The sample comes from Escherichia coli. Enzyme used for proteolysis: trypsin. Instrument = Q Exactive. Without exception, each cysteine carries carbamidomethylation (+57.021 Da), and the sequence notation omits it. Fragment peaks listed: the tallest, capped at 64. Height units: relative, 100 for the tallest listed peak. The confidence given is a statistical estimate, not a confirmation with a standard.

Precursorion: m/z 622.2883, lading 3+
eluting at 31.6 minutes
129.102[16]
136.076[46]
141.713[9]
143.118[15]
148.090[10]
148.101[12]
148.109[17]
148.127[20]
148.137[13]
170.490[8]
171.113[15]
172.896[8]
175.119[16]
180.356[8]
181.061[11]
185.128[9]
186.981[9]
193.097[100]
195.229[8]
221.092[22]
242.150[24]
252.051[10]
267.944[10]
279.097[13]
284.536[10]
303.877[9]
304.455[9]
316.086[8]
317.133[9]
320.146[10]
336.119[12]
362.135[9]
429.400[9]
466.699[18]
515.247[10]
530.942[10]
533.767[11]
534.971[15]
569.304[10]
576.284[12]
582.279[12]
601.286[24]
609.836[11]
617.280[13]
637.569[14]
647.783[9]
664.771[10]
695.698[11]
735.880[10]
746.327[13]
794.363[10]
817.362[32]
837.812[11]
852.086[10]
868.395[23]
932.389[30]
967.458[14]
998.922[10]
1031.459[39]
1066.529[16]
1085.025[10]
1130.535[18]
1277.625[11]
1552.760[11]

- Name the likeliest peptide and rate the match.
  GYDSAGLAVVDAEGHM(+15.99)TR (99%)

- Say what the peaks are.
  136.076	Imm-Y
175.119	y1+
193.097	a2+
221.092	b2+
242.150	int. AGL
336.119	b3+
466.699	y8++
601.286	y11++
617.280	y5+
746.327	y6+
817.362	y7+
868.395	y8-CH4SO+
932.389	y8+
967.458	y9-CH4SO+
1031.459	y9+
1066.529	y10-CH4SO+
1130.535	y10+

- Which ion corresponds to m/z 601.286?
  The peak at m/z 601.286 is y11++: the last 11 residues (AVVDAEGHMTR), charge 2+.

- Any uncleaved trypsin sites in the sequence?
  None were missed.